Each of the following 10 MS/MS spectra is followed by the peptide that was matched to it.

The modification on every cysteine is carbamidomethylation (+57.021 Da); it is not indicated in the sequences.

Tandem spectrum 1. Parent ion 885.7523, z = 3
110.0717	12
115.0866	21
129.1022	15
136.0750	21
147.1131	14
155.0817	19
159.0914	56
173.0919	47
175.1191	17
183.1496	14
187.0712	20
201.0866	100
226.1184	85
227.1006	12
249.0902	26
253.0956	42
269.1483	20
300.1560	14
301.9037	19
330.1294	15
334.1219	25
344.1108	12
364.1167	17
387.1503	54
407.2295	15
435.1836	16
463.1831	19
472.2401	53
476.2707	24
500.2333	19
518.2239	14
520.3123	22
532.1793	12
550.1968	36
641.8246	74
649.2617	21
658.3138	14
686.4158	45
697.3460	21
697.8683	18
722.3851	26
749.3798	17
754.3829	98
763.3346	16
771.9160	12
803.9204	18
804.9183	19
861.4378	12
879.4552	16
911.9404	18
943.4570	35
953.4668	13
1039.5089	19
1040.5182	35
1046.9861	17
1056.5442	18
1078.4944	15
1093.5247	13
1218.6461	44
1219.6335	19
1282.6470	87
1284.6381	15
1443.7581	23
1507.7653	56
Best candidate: AEEGIWM(+15.99)TDVPQPELGHNDIM(+15.99)IK
Est. probability: 99%
Elemental formula: C115H179N29O39S2
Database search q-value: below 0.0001
Neutral mass: 2654.235 Da
Peaks accounted for: 110.0717 (imm. H), 129.1022 (y1-H2O), 147.1131 (y1), 159.0914 (imm. W), 173.0919 (a2), 187.0712 (internal EG), 201.0866 (b2), 226.1184 (internal PQ), 227.1006 (internal PE), 249.0902 (internal M(+15.99)T), 300.1560 (internal EGI), 330.1294 (b3), 334.1219 (internal WM(+15.99)), 364.1167 (internal M(+15.99)TD), 387.1503 (b4), 407.2295 (y3), 463.1831 (internal M(+15.99)TDV), 472.2401 (y8²⁺), 500.2333 (b5), 520.3123 (y4), 550.1968 (internal WM(+15.99)TD), 641.8246 (y11²⁺), 697.3460 (y12-NH3²⁺), 722.3851 (y13-CH4SO²⁺), 749.3798 (y6), 754.3829 (y13²⁺), 771.9160 (y14-CH4SO²⁺), 803.9204 (y14²⁺), 861.4378 (y15²⁺), 911.9404 (y16²⁺), 943.4570 (y8), 1039.5089 (y9-NH3), 1056.5442 (y9), 1078.4944 (y18²⁺), 1218.6461 (y11-CH4SO), 1282.6470 (y11), 1443.7581 (y13-CH4SO), 1507.7653 (y13)

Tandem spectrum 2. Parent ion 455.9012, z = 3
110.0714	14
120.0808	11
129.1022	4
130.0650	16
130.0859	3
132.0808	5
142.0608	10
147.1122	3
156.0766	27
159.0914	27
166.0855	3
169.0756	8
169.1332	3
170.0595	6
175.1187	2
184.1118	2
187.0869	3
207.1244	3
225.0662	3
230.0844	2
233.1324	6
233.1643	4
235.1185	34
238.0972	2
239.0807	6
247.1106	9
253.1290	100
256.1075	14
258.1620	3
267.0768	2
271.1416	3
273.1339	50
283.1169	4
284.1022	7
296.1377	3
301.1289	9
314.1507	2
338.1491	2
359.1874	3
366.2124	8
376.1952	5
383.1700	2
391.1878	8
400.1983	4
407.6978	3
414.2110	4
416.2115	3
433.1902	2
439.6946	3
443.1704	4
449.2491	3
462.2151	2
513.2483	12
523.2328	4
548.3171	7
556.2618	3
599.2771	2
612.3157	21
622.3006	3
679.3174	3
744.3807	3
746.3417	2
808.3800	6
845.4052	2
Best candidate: M(+15.99)IFIVFHGEEK
Est. probability: 90%
Elemental formula: C64H96N14O17S
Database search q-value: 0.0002
Neutral mass: 1364.682 Da
Peaks accounted for: 110.0714 (imm. H), 120.0808 (imm. F), 129.1022 (y1-H2O), 130.0650 (y2-NH3²⁺), 130.0859 (y1-NH3), 147.1122 (y1), 233.1324 (a2), 414.2110 (y7-H2O²⁺), 462.2151 (y4), 599.2771 (y5), 746.3417 (y6), 845.4052 (y7)

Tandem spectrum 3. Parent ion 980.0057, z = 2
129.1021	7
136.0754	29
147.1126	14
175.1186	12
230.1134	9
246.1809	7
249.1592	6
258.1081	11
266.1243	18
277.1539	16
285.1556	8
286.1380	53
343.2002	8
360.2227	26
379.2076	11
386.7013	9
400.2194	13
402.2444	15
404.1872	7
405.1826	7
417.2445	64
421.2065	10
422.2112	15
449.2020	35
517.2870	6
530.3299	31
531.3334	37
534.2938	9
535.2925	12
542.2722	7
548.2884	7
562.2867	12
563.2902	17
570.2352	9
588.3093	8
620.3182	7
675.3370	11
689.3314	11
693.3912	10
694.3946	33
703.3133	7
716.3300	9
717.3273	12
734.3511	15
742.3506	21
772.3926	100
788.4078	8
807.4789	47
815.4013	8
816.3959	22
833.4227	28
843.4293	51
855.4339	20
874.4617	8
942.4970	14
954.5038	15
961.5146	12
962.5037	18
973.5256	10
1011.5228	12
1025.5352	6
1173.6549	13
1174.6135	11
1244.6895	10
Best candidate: QELDTQASLVQQTEGAIK
Est. probability: 90%
Elemental formula: C82H139N23O32
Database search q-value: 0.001
Neutral mass: 1957.997 Da
Peaks accounted for: 129.1021 (y1-H2O), 147.1126 (y1), 230.1134 (a2), 258.1081 (b2), 343.2002 (a3), 535.2925 (y10-NH3²⁺), 570.2352 (b5-NH3), 874.4617 (y8), 973.5256 (y9), 1173.6549 (y11), 1244.6895 (y12)

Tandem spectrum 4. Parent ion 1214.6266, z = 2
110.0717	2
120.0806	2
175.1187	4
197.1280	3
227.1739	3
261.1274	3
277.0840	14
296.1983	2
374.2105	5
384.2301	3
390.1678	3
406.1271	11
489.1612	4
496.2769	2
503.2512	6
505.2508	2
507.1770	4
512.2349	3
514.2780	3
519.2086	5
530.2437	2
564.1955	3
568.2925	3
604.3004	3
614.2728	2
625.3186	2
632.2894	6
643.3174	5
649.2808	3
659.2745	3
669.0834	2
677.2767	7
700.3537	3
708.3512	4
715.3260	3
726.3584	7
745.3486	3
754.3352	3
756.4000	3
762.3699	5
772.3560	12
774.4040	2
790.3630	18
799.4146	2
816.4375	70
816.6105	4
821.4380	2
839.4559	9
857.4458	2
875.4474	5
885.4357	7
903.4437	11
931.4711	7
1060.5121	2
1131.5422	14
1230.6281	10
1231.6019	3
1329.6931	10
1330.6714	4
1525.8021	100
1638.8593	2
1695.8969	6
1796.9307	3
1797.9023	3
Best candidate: LLM(+15.99)EETGIPVVVAEDPLTCVAR
Est. probability: 99%
Elemental formula: C105H178N26O35S2
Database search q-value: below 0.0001
Neutral mass: 2427.239 Da
Peaks accounted for: 175.1187 (y1), 197.1280 (internal PV), 227.1739 (b2), 261.1274 (internal LM(+15.99)), 277.0840 (internal M(+15.99)E), 296.1983 (internal PVV), 374.2105 (b3), 390.1678 (internal LM(+15.99)E), 406.1271 (internal M(+15.99)EE), 503.2512 (b4), 505.2508 (y4), 507.1770 (internal M(+15.99)EET), 519.2086 (internal LM(+15.99)EE), 568.2925 (b5-CH4SO), 604.3004 (a5), 632.2894 (b5), 715.3260 (b6-H2O), 762.3699 (a7), 772.3560 (b7-H2O), 790.3630 (b7), 799.4146 (y7-NH3), 816.4375 (y7), 839.4559 (y16-H2O²⁺), 875.4474 (a8), 885.4357 (b8-H2O), 903.4437 (b8), 931.4711 (y8), 1060.5121 (y9), 1131.5422 (y10), 1230.6281 (y11), 1329.6931 (y12), 1525.8021 (y14), 1638.8593 (y15), 1695.8969 (y16), 1796.9307 (y17)

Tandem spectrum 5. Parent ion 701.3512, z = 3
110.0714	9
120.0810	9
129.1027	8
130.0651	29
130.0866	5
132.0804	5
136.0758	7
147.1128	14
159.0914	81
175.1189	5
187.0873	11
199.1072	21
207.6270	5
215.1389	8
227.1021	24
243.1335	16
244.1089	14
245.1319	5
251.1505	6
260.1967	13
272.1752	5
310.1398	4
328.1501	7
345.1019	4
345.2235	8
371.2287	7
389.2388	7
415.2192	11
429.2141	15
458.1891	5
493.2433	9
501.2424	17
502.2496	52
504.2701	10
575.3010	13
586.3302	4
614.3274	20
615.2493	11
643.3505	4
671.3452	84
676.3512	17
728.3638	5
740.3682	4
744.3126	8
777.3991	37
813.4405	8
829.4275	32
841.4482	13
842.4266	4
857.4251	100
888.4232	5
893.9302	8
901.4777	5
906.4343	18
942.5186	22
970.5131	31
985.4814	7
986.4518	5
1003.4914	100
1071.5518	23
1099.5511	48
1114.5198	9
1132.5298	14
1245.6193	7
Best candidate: RTGGELGWLEPETTADELK
Est. probability: 99%
Elemental formula: C91H144N24O33
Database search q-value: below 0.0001
Neutral mass: 2101.032 Da
Peaks accounted for: 129.1027 (y1-H2O), 130.0866 (y1-NH3), 147.1128 (y1), 159.0914 (imm. W), 199.1072 (internal EP-CO), 215.1389 (internal EL-CO), 227.1021 (internal EP), 243.1335 (internal EL), 244.1089 (internal GW), 260.1967 (y2), 310.1398 (internal PET-H2O), 328.1501 (internal PET), 371.2287 (y3-H2O), 389.2388 (y3), 429.2141 (b8²⁺), 493.2433 (y9-H2O²⁺), 501.2424 (b5), 502.2496 (y9²⁺), 504.2701 (y4), 575.3010 (y5), 586.3302 (a6), 614.3274 (b6), 643.3505 (a7), 671.3452 (b7), 676.3512 (y6), 777.3991 (y7), 829.4275 (a8), 857.4251 (b8), 888.4232 (y8-H2O), 906.4343 (y8), 942.5186 (a9), 970.5131 (b9), 985.4814 (y9-H2O), 1003.4914 (y9), 1071.5518 (a10), 1099.5511 (b10), 1114.5198 (y10-H2O), 1132.5298 (y10), 1245.6193 (y11)

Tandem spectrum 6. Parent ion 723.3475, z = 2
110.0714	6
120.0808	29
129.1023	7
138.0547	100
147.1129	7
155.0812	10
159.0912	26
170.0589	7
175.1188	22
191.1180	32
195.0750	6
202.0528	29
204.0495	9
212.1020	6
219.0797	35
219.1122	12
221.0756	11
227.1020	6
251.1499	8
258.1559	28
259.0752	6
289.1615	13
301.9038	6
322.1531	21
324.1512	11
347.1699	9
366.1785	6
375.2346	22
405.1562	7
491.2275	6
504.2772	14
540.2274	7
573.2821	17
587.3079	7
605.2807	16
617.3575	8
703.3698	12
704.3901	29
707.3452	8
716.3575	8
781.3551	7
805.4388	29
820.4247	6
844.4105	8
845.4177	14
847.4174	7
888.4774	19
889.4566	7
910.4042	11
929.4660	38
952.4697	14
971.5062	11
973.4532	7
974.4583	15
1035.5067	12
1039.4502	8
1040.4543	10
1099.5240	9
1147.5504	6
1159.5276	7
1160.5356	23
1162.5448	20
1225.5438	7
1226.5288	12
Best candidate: AFQM(+15.99)M(+15.99)TSLESLR
Est. probability: 90%
Elemental formula: C60H100N16O21S2
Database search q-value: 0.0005
Neutral mass: 1444.680 Da
Peaks accounted for: 120.0808 (imm. F), 175.1188 (y1), 191.1180 (a2), 219.1122 (b2), 347.1699 (b3), 375.2346 (y3), 504.2772 (y4), 605.2807 (y10-H2O²⁺), 617.3575 (y5), 704.3901 (y6), 805.4388 (y7), 888.4774 (y8-CH4SO), 952.4697 (y8), 1035.5067 (y9-CH4SO), 1099.5240 (y9)

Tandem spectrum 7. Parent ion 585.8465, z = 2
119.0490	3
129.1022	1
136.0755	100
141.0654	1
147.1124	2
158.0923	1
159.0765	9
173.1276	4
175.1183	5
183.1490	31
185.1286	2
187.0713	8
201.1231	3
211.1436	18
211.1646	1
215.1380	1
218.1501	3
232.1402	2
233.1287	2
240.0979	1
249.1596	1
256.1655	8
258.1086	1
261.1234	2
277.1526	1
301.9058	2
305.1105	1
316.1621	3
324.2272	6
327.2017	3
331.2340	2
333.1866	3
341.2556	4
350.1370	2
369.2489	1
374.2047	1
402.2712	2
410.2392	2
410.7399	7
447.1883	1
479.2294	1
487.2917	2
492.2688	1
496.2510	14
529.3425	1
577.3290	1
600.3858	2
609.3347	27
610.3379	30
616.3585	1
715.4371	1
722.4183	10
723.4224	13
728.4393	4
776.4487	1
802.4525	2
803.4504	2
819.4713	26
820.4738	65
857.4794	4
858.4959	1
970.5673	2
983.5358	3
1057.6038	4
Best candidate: ISLEQAQLIR
Est. probability: 90%
Elemental formula: C51H91N15O16
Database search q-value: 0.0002
Neutral mass: 1169.678 Da
Peaks accounted for: 158.0923 (y1-NH3), 173.1276 (a2), 175.1183 (y1), 201.1231 (b2), 529.3425 (y4), 577.3290 (precursor-NH3²⁺), 600.3858 (y5), 728.4393 (y6), 857.4794 (y7), 970.5673 (y8), 1057.6038 (y9)

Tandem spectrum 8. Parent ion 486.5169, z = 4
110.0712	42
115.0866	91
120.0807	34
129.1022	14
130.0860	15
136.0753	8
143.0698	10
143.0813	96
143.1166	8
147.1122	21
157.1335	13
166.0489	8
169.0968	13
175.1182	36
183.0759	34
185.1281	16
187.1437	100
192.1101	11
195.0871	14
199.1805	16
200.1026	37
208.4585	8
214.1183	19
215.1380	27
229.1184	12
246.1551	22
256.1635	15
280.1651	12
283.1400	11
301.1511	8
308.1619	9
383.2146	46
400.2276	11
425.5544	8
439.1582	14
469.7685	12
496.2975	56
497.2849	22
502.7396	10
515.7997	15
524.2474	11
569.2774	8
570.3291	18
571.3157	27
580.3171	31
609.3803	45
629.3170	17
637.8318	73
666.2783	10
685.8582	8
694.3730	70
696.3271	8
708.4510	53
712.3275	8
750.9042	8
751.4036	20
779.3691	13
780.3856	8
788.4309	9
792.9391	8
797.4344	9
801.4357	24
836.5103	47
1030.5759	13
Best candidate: AAAQTLLDEGHQVILHAR
Est. probability: 99%
Elemental formula: C84H139N27O26
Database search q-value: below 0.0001
Neutral mass: 1942.038 Da
Peaks accounted for: 110.0712 (imm. H), 115.0866 (a2), 143.0813 (b2), 175.1182 (y1), 187.1437 (internal TL-CO), 192.1101 (y3²⁺), 195.0871 (internal GH), 200.1026 (internal AQ), 214.1183 (b3), 215.1380 (internal TL), 229.1184 (internal LD), 246.1551 (y2), 283.1400 (internal AQT-H2O), 301.1511 (internal AQT), 383.2146 (y3), 425.5544 (y11³⁺), 439.1582 (internal DEGH), 496.2975 (y4), 515.7997 (y9²⁺), 571.3157 (y10-H2O²⁺), 580.3171 (y10²⁺), 609.3803 (y5), 629.3170 (y11-NH3²⁺), 637.8318 (y11²⁺), 685.8582 (y12-NH3²⁺), 694.3730 (y12²⁺), 708.4510 (y6), 750.9042 (y13²⁺), 801.4357 (y14²⁺), 836.5103 (y7), 1030.5759 (y9)

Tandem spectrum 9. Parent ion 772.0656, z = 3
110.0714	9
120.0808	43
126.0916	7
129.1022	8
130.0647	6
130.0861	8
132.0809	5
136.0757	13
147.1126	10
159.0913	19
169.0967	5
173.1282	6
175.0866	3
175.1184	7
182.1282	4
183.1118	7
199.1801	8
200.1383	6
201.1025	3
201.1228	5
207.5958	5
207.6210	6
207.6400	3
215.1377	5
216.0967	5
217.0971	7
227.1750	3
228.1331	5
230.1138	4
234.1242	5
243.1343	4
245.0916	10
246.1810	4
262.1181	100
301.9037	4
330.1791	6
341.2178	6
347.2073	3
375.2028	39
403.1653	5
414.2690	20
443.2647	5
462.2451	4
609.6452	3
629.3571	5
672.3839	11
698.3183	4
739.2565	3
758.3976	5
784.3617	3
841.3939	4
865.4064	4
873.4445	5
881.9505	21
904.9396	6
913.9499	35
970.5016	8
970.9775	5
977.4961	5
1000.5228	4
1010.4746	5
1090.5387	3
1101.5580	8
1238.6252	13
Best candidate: FNLLPSM(+15.99)ASVHTELENTPAVK
Est. probability: 99%
Elemental formula: C102H164N26O33S
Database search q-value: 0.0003
Neutral mass: 2313.175 Da
Peaks accounted for: 110.0714 (imm. H), 120.0808 (imm. F), 129.1022 (y1-H2O), 130.0861 (y1-NH3), 147.1126 (y1), 169.0967 (internal PA), 199.1801 (internal LL-CO), 200.1383 (internal NL-CO), 207.6400 (y4²⁺), 215.1377 (internal EL-CO), 216.0967 (internal NT), 227.1750 (internal LL), 228.1331 (internal NL), 234.1242 (a2), 243.1343 (internal EL), 245.0916 (b2-NH3), 246.1810 (y2), 262.1181 (b2), 341.2178 (internal NLL), 347.2073 (a3), 375.2028 (b3), 403.1653 (internal PSM(+15.99)A), 414.2690 (y4), 629.3571 (y6), 672.3839 (b6), 758.3976 (y7), 881.9505 (y17-CH4SO²⁺), 904.9396 (y17-H2O²⁺), 913.9499 (y17²⁺), 970.5016 (y18²⁺), 1000.5228 (y9), 1101.5580 (y10), 1238.6252 (y11)

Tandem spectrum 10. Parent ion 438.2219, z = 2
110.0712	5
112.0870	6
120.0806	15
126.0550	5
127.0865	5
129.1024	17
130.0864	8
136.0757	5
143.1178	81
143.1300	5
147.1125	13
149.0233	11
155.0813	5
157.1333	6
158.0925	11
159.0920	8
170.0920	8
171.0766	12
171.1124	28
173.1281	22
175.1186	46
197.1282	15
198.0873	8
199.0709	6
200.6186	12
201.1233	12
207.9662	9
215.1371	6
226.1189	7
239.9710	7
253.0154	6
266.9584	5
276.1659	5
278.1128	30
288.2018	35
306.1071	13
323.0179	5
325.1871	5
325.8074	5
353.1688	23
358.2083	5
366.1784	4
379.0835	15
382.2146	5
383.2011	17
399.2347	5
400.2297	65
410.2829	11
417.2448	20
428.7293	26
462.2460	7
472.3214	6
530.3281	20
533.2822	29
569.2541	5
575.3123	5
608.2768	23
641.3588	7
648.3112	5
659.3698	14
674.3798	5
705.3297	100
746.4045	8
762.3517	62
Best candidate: LGGDAWTR
Est. probability: 99%
Elemental formula: C38H58N12O12
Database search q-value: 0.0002
Neutral mass: 874.429 Da
Peaks accounted for: 112.0870 (imm. R-NH3), 143.1178 (a2), 158.0925 (y1-NH3), 159.0920 (imm. W), 171.1124 (b2), 175.1186 (y1), 276.1659 (y2), 353.1688 (y6²⁺), 462.2460 (y3), 533.2822 (y4), 648.3112 (y5), 705.3297 (y6), 762.3517 (y7)

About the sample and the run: The digestion used trypsin. Instrument: Q Exactive, HCD.